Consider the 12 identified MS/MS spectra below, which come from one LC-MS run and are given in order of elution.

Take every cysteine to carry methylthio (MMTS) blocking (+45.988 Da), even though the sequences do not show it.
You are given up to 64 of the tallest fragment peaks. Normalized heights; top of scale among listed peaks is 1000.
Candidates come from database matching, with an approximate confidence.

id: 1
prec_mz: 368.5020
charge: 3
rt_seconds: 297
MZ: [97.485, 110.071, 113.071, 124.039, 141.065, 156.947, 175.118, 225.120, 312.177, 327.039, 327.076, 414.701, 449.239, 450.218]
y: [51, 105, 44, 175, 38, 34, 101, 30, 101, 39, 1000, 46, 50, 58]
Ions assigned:
y1+ +R 175.12
y2+ +H 312.18
y3+ +H 449.24
y3++ 225.12
y7++ 414.70
y8++ +A 450.22
b2-CH4SO+ 141.07
H immonium 110.07
Possible sequences: {"GM[Oxidation]AGGQHHHR": 0.99}
Mods: oxidation on M2
Precursor neutral mass: 1102.484 Da

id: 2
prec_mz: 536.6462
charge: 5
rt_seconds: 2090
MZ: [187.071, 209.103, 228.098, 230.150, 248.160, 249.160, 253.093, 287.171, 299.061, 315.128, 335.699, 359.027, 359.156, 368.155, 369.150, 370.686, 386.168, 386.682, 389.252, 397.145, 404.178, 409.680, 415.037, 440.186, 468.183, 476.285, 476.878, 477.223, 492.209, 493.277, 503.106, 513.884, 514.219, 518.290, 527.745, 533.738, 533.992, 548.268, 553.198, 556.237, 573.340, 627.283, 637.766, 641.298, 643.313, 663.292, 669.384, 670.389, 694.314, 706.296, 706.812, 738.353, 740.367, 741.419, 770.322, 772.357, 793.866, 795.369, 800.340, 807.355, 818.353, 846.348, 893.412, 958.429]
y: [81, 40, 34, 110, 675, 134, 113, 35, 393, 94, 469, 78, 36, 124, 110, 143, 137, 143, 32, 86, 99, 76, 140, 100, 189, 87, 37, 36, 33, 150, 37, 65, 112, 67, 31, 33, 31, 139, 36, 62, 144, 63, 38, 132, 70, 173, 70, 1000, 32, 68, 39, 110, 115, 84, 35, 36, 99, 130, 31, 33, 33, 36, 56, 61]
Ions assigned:
y2+ +TK 248.16
y4+ +ND 477.22
y5+ +A 548.27
y6+ +D 663.29
y7+ +H 800.34
b4+ 397.15
b5+ +A 468.18
b9+ 846.35
b10++ +H 492.21
b11++ +Q 556.24
b12++ +Y 637.77
b13++ +H 706.30
b14++ +Q 770.32
b14+++ 513.88
b17+++ +LIN 627.28
y2-H2O+ 230.15
b15-NH3++ 818.35
a4+ 369.15
a5+ 440.19
b14+++ M+1 514.22
Possible sequences: {"GSDHAPSGHHQYHQLINHDANDTK": 0.99}
Mods: none
Precursor neutral mass: 2678.195 Da

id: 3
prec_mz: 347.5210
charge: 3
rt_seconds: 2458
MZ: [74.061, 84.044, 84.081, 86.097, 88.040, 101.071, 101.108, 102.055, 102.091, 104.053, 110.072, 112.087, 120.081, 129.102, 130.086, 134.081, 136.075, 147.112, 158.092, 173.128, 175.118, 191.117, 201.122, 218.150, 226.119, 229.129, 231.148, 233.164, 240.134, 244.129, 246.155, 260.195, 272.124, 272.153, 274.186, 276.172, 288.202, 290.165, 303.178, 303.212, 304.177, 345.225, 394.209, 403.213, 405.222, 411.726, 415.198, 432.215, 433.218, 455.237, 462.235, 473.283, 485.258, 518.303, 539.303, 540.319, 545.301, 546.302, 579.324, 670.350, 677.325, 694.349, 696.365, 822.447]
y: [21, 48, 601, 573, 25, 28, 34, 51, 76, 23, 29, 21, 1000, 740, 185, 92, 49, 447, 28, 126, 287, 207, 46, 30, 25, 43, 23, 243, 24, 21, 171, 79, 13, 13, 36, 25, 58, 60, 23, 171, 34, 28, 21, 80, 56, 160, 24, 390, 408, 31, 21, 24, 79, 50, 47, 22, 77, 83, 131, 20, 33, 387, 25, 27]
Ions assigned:
y1+ +R 175.12
y2+ +K 303.21
y4+ +FE 579.32
y4++ 290.17
y5+ +D 694.35
y6+ +K 822.45
y6++ 411.73
y7++ +F 485.26
b4+ 462.24
y1-NH3+ 158.09
y5-NH3+ 677.33
y6-NH3++ 403.21
a2+ 191.12
E-H2O immonium 84.04
K-NH3 immonium 84.08
D immonium 88.04
K immonium 101.11
E immonium 102.06
R-NH3 immonium 112.09
F immonium 120.08
Possible sequences: {"AFKDFEKR": 0.99}
Mods: none
Precursor neutral mass: 1039.541 Da

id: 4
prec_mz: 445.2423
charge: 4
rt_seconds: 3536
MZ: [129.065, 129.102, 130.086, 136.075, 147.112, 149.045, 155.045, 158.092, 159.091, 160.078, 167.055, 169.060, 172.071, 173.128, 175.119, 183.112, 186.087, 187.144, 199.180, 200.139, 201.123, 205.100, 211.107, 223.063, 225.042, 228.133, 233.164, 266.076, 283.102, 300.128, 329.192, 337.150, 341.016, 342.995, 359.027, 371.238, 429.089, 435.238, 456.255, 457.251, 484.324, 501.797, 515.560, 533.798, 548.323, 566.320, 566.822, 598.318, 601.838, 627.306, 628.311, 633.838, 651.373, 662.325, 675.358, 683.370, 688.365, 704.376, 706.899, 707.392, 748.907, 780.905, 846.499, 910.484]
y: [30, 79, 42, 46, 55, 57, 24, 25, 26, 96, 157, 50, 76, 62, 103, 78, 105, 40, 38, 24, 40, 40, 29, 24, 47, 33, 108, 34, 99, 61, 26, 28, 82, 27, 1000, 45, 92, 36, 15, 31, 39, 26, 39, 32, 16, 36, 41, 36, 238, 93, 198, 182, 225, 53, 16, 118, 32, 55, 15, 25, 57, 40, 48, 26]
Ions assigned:
y1+ +R 175.12
y3+ +IM[Oxidation] 435.24
y4+ +L 548.32
y7+ +PQH 910.48
y8++ +R 533.80
y9++ +E 598.32
y10++ +A 633.84
y11++ +V 683.37
b2+ +IN 228.13
y1-NH3+ 158.09
y3-CH4SO+ 371.24
y4-CH4SO+ 484.32
y8-CH4SO++ 501.80
y9-CH4SO++ 566.32
y10-CH4SO++ 601.84
y11-CH4SO++ 651.37
b2-NH3+ 211.11
a2+ 200.14
y9-CH4SO++ M+1 566.82
Possible sequences: {"INGQVAERPQHLIM[Oxidation]R": 0.90}
Mods: oxidation on M14
Precursor neutral mass: 1776.940 Da

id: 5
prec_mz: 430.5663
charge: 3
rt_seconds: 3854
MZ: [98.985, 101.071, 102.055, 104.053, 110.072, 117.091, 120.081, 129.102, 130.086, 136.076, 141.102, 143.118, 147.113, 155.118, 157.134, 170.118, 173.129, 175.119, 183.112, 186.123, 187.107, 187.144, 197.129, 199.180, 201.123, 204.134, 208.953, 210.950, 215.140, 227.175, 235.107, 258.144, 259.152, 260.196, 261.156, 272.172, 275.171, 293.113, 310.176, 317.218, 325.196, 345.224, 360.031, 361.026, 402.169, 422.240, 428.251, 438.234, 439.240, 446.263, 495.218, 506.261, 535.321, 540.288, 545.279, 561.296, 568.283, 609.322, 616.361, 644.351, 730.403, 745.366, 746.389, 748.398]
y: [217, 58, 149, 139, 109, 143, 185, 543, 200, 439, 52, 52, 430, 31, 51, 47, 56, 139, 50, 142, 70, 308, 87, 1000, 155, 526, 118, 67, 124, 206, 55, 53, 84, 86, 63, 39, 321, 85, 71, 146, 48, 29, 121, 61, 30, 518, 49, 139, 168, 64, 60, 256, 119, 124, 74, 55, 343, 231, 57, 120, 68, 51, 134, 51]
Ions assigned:
y1+ +K 147.11
y2+ +G 204.13
y3+ +I 317.22
y4+ +E 446.26
y5+ +Y 609.32
b3+ +RPA 325.20
b4+ +N 439.24
b5+ +E 568.28
y1-H2O+ 129.10
y1-NH3+ 130.09
y2-H2O+ 186.12
y2-NH3+ 187.11
y4-H2O+ 428.25
a5+ 540.29
E immonium 102.06
Y immonium 136.08
Possible sequences: {"RPANEIYEIGK": 0.99}
Mods: none
Precursor neutral mass: 1288.677 Da

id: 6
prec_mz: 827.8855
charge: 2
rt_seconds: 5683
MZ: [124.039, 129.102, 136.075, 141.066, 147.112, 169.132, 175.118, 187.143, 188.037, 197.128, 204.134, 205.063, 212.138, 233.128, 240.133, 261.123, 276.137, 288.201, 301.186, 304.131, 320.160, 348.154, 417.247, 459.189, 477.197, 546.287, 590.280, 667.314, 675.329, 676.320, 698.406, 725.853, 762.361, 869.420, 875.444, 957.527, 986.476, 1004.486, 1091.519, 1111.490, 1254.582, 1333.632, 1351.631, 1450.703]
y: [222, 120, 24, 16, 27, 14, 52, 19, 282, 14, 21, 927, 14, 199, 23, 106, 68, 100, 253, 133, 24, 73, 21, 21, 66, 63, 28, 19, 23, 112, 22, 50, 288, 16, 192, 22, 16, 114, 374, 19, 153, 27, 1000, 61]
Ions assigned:
y1+ +R 175.12
y2+ +I 288.20
y3+ +E 417.25
y4+ +E 546.29
y5+ +E 675.33
y6+ +S 762.36
y7+ +I 875.44
y8+ +E 1004.49
y9+ +S 1091.52
y10+ +Y 1254.58
y11+ +P 1351.63
y11++ 676.32
y12+ +V 1450.70
y12++ 725.85
b2+ +GM[Oxidation] 205.06
b3+ +V 304.13
y8-H2O+ 986.48
y11-H2O+ 1333.63
y11-H2O++ 667.31
b2-CH4SO+ 141.07
b3-CH4SO+ 240.13
a3+ 276.14
internal VP-CO 169.13
internal VP 197.13
internal PY-CO 233.13
internal PY 261.12
internal PYS 348.15
internal PYSE 477.20
internal PYSEI 590.28
Y immonium 136.08
Possible sequences: {"GM[Oxidation]VPYSEISEEEIR": 0.99}
Mods: oxidation on M2
Precursor neutral mass: 1653.756 Da

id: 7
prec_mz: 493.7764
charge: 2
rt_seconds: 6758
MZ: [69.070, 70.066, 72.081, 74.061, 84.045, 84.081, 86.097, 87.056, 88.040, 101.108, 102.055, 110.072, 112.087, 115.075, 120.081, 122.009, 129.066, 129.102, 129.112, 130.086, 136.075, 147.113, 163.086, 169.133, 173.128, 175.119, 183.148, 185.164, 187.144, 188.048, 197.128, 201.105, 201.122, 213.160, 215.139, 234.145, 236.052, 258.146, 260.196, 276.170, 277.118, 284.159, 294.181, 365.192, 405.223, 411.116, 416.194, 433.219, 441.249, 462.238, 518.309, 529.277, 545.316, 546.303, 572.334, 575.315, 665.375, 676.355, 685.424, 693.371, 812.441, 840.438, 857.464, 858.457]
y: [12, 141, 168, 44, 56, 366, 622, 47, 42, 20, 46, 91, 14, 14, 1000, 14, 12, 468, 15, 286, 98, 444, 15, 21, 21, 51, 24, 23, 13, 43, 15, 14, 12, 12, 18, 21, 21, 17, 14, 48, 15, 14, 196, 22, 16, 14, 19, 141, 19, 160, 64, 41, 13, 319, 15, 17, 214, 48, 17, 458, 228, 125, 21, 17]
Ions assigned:
y1+ +K 147.11
y2+ +F 294.18
y3+ +F 441.25
b3+ +RFE 433.22
b4+ +I 546.30
b5+ +F 693.37
b6+ +F 840.44
y1-H2O+ 129.10
y1-NH3+ 130.09
y2-H2O+ 276.17
b3-NH3+ 416.19
b4-NH3+ 529.28
a1+ 129.11
a3+ 405.22
a4+ 518.31
a5+ 665.38
a6+ 812.44
internal FE 277.12
E-H2O immonium 84.05
K-NH3 immonium 84.08
L/I immonium 86.10
K immonium 101.11
E immonium 102.06
R-NH3 immonium 112.09
F immonium 120.08
Possible sequences: {"RFEIFFK": 0.95}
Mods: none
Precursor neutral mass: 985.538 Da

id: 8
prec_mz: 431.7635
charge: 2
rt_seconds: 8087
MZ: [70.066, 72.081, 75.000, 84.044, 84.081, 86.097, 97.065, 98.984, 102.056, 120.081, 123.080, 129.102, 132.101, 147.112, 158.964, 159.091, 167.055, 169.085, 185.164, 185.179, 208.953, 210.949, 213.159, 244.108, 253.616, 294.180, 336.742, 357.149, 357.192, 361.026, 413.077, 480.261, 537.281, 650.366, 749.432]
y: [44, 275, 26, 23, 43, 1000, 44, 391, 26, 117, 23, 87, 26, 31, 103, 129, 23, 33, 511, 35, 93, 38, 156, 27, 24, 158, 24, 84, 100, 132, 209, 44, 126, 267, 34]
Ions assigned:
y1+ +K 147.11
y2+ +F 294.18
y3+ +W 480.26
y4+ +G 537.28
y5+ +I 650.37
y6+ +V 749.43
b2+ +LV 213.16
y1-H2O+ 129.10
a2+ 185.16
internal GW 244.11
internal IGW 357.19
V immonium 72.08
K-NH3 immonium 84.08
L/I immonium 86.10
F immonium 120.08
W immonium 159.09
Possible sequences: {"LVIGWFK": 0.99}
Mods: none
Precursor neutral mass: 861.512 Da

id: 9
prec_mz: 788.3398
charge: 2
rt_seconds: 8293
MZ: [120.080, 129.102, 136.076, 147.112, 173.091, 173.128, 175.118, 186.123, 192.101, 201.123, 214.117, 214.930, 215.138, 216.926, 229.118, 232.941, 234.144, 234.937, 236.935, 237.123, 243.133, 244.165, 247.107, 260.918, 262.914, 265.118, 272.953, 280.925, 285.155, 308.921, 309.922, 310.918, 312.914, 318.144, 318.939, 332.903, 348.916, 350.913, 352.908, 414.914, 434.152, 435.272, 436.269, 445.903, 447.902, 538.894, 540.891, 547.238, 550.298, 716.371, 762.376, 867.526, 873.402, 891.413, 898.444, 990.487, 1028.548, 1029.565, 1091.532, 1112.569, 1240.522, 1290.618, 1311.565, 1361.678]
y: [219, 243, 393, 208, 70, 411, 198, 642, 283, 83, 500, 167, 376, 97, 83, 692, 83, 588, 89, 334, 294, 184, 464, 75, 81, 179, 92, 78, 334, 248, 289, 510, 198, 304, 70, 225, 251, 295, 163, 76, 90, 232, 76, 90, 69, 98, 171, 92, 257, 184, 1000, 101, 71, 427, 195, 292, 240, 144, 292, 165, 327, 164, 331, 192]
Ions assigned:
y1+ +R 175.12
y3+ +FL 435.27
y4+ +D 550.30
y6+ +PD 762.38
y7+ +E 891.41
y8+ +V 990.49
y9+ +T 1091.53
y10+ +C 1240.52
y11+ +A 1311.57
b2+ +YT 265.12
y7-H2O+ 873.40
b2-H2O+ 247.11
b3-H2O+ 318.14
a2+ 237.12
F immonium 120.08
Y immonium 136.08
Possible sequences: {"YTACTVEPDDFLR": 0.90}
Mods: only the fixed ones
Precursor neutral mass: 1574.665 Da

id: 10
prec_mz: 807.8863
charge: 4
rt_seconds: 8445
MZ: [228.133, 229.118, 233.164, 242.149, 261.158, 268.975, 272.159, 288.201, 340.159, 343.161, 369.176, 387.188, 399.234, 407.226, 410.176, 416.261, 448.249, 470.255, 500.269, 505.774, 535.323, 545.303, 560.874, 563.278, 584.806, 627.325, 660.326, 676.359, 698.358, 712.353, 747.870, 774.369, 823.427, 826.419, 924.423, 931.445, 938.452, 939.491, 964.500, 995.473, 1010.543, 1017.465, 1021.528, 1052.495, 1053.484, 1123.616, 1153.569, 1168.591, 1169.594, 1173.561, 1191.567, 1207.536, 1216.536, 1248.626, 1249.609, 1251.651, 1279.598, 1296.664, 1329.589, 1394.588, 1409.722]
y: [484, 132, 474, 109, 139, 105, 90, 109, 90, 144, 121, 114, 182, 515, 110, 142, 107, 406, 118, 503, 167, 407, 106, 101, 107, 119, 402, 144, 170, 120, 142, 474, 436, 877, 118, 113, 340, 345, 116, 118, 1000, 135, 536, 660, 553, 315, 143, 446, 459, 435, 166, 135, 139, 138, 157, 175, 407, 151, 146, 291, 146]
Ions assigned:
y2+ +LR 288.20
y3+ +Q 416.26
y4+ +E 545.30
y5+ +D 660.33
y6+ +N 774.37
y8+ +NE 1017.47
y11+ +DFD 1394.59
b2+ +NI 228.13
b3+ +D 343.16
b12+ 1251.65
y3-NH3+ 399.23
y20-NH3++ 1207.54
Possible sequences: {"NIDISALAPNKNDFHAIDFDNENDEQLR": 0.90}
Mods: none
Precursor neutral mass: 3227.516 Da
Apparently also in the isolation window: RLEPMAQLAIQFGNDSIKPYK, charge 3, m/z 807.10; its peaks: y3+ 407.23, y4+ 535.32, b5+ 627.33, b6+ 698.36, b7+ 826.42, b9+ 1010.54, y9+ 1021.53, y10+ 1168.59

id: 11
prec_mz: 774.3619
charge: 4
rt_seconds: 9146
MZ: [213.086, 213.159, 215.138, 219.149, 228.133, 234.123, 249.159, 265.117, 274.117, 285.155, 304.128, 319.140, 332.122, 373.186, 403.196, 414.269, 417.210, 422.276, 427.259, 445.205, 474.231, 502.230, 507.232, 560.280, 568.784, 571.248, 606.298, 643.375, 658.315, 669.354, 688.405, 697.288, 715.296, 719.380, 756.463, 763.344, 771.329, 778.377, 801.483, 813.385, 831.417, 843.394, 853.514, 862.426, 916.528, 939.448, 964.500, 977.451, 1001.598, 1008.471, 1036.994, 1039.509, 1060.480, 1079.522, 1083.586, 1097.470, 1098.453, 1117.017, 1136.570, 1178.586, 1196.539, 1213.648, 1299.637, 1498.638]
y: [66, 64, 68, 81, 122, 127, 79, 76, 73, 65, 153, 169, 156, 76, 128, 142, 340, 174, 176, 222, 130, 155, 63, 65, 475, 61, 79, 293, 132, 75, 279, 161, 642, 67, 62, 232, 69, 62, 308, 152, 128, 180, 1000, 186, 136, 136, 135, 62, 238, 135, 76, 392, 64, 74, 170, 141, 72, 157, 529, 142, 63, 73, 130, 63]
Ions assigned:
y6+ 715.30
y7+ +K 843.39
y9+ +PV 1039.51
y10+ +P 1136.57
y10++ 568.78
y11+ +Y 1299.64
y13++ +YY 813.39
y18++ 1117.02
b3+ +[Gln->pyro-Glu]-QGY 332.12
b4+ +L 445.21
b5+ +G 502.23
b7+ +NF 763.34
b8+ +V 862.43
y10-NH3++ 560.28
a3+ 304.13
a4+ 417.21
a5+ 474.23
internal LGN 285.16
internal GNF 319.14
internal PPVK 422.28
Possible sequences: {"[Gln->pyro-Glu]-QGYLGNFVNNEIHYYYPPVKPQGCHK": 0.90}
Mods: cyclisation to pyroglutamate on the N-terminus
Precursor neutral mass: 3093.418 Da

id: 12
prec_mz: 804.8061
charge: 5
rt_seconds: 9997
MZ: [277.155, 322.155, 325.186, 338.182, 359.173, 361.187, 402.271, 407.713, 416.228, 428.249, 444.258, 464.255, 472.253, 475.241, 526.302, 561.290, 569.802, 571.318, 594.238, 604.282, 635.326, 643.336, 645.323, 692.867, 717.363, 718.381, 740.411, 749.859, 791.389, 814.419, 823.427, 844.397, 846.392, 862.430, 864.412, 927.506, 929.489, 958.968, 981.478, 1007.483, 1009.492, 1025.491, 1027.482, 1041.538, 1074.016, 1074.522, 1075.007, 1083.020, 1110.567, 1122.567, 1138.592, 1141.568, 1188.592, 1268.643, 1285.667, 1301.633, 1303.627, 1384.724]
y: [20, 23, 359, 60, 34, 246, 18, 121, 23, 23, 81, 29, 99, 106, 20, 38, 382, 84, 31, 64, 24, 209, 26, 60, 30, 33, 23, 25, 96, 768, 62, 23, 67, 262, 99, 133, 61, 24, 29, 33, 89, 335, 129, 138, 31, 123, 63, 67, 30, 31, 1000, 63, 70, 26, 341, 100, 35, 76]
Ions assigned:
y2+ +YR 338.18
y3+ +H 475.24
y4+ +E 604.28
y5+ +L 717.36
y6+ +P 814.42
y6++ 407.71
y7+ +L 927.51
y7++ 464.26
y8+ +N 1041.54
y10+ +FP 1285.67
y10++ 643.34
y11+ +V 1384.72
y11++ 692.87
y13++ +NF 823.43
b4+ 428.25
b7+ +TDF 791.39
b8+ +A 862.43
b9+ +Y 1025.49
b10+ +L 1138.59
b11+ +Y 1301.63
b17++ 958.97
b19++ +FT 1083.02
y10-NH3+ 1268.64
b9-H2O+ 1007.48
b19-H2O++ 1074.02
b19-NH3++ 1074.52
internal YL 277.16
internal PIN 325.19
internal FPN 359.17
internal NFV 361.19
internal PINF 472.25
internal PINFV 571.32
Possible sequences: {"AKLDTDFAYLYSDLDKGFTPINFVFPNLPLEHYR": 0.90}
Mods: none
Precursor neutral mass: 4018.994 Da

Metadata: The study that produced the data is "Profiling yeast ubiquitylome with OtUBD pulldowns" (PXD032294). The origin of the sample is Saccharomyces cerevisiae. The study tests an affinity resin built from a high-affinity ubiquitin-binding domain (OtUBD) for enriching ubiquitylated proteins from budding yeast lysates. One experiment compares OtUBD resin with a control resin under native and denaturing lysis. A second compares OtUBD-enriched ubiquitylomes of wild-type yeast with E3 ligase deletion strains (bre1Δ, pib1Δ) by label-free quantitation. Yeast grown in YPD to mid-log phase and lysed by cryogrinding with NEM. Lysate was native or urea-denatured, then pulled down with OtUBD or control resin and eluted with glycine pH 2.5. Proteins were MMTS-alkylated, trypsin-digested and analysed by LC-MS/MS on a Q Exactive. Sample conditions: material: whole cell lysate, affinity pulldown eluate; medium: YPD; time: mid-exponential phase. The digesting enzyme was trypsin. The instrument was Q Exactive.